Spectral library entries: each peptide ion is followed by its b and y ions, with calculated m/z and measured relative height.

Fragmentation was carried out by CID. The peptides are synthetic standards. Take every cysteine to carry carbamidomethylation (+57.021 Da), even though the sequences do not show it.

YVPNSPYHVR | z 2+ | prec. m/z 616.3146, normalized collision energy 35
175.119: 7 = y1;
263.139: 132 = b2;
274.187: 34 = y2;
336.185: 8 = y5^2+;
360.192: 3 = b3;
379.701: 22 = y6^2+;
411.246: 53 = y3;
479.725: 2 = b8^2+;
534.783: 74 = y9^2+;
561.267: 38 = b5;
574.310: 22 = y4;
658.320: 2 = b6;
671.362: 321 = y5;
758.394: 267 = y6;
821.383: 8 = b7;
872.437: 91 = y7;
958.442: 25 = b8;
969.490: 1000 = y8;
1057.510: 38 = b9;
1068.558: 1 = y9

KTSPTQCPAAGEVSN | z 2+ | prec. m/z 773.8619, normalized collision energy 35
220.093: 37 = y2;
230.150: 15 = b2;
317.182: 67 = b3;
319.161: 140 = y3;
414.235: 26 = b4;
448.204: 35 = y4;
505.225: 181 = y5;
515.282: 115 = b5;
550.264: 14 = b11^2+;
576.262: 229 = y6;
614.785: 334 = b12^2+;
643.341: 672 = b6;
647.299: 75 = y7;
664.319: 891 = b13^2+;
707.835: 1000 = b14^2+;
744.352: 822 = y8;
803.372: 832 = b7;
900.424: 56 = b8;
904.383: 848 = y9;
971.461: 468 = b9;
1032.442: 68 = y10;
1042.499: 849 = b10;
1099.520: 137 = b11;
1133.489: 12 = y11;
1228.563: 572 = b12;
1230.542: 269 = y12;
1317.574: 109 = y13;
1327.631: 667 = b13;
1414.663: 36 = b14;
1418.622: 6 = y14

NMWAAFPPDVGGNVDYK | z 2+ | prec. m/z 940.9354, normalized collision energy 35
310.176: 13 = y2;
425.203: 19 = y3;
426.217: 22 = y8^2+;
432.170: 39 = b3;
503.207: 36 = b4;
524.271: 7 = y4;
532.256: 10 = y10^2+;
574.244: 79 = b5;
580.783: 13 = y11^2+;
638.314: 25 = y5;
654.317: 12 = y12^2+;
695.336: 37 = y6;
721.313: 304 = b6;
725.354: 15 = y14^2+;
752.357: 57 = y7;
818.365: 143 = b7;
818.394: 143 = y15^2+;
851.426: 45 = y8;
883.914: 28 = y16^2+;
915.418: 69 = b8;
966.453: 25 = y9;
1030.445: 39 = b9;
1063.505: 44 = y10;
1129.514: 51 = b10;
1160.558: 1000 = y11;
1186.535: 7 = b11;
1243.556: 10 = b12;
1307.627: 168 = y12;
1357.599: 7 = b13;
1378.664: 60 = y13;
1449.701: 45 = y14;
1456.668: 14 = b14;
1571.695: 18 = b15;
1635.780: 12 = y15;
1734.758: 36 = b16

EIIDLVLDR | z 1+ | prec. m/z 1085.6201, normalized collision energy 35
356.218: 8 = b3;
403.230: 16 = y3;
471.245: 59 = b4;
502.298: 26 = y4;
584.329: 48 = b5;
615.382: 1000 = y5;
683.397: 52 = b6;
730.409: 45 = y6;
796.482: 14 = b7;
843.493: 16 = y7;
911.508: 9 = b8;
956.578: 133 = y8